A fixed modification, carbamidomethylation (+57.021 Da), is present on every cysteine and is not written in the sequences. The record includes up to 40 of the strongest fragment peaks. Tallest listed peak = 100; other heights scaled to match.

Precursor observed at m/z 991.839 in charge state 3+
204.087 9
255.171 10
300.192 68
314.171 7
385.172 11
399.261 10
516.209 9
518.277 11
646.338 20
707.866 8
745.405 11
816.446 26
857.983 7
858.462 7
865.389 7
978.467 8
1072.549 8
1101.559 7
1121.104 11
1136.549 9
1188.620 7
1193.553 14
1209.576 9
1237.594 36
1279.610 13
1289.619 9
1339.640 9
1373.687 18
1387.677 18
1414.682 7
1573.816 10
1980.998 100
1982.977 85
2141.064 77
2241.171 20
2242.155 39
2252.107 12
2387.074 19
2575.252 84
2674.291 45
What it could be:
  TVVVTGFEPFGEHTVNASWVAVQELEK (probable)
Modifications: none
Molecular formula: C136H205N33O42
Calculated monoisotopic mass: 2972.4920 Da
Bond coverage: 11 of 26
Measured neutral mass: 2972.495 Da
Order not fixed by the main ion series: T1-V3, G6-E8, P9-H13, T14-V15, N16-A17, S18-V20, E24-K27
Matched peaks:
204.087 9 ?
255.171 10 ?
300.192 68 b3
314.171 7 ?
385.172 11 ?
399.261 10 b4
516.209 9 ?
518.277 11 y4
646.338 20 y5
707.866 8 ?
745.405 11 y6
816.446 26 y7
857.983 7 ?
858.462 7 ?
865.389 7 ?
978.467 8 ?
1072.549 8 ?
1101.559 7 ?
1121.104 11 ?
1136.549 9 ?
1188.620 7 y10
1193.553 14 ?
1209.576 9 ?
1237.594 36 y22²⁺
1279.610 13 y23-NH3²⁺
1289.619 9 ?
1339.640 9 ?
1373.687 18 y12
1387.677 18 ?
1414.682 7 ?
1573.816 10 y14
1980.998 100 ?
1982.977 85 ?
2141.064 77 y19
2241.171 20 ?
2242.155 39 ?
2252.107 12 y20-H2O
2387.074 19 ?
2575.252 84 y23
2674.291 45 y24

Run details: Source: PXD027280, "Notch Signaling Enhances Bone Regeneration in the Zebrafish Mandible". The sample material stems from Danio rerio. The study asks how Notch signaling affects bone regeneration after mandibular injury in zebrafish, using pharmacological Notch inhibition and conditional transgenic Notch stimulation. Proteomics of the regenerating mandible tissue was used to examine how Notch shapes the metabolic landscape of the callus. Experimental condition: material: regenerating mandible tissue. The proteins had been digested by trypsin. Instrument used: Q Exactive HF. Charge deconvolution was applied to those fragments whose charge was readable.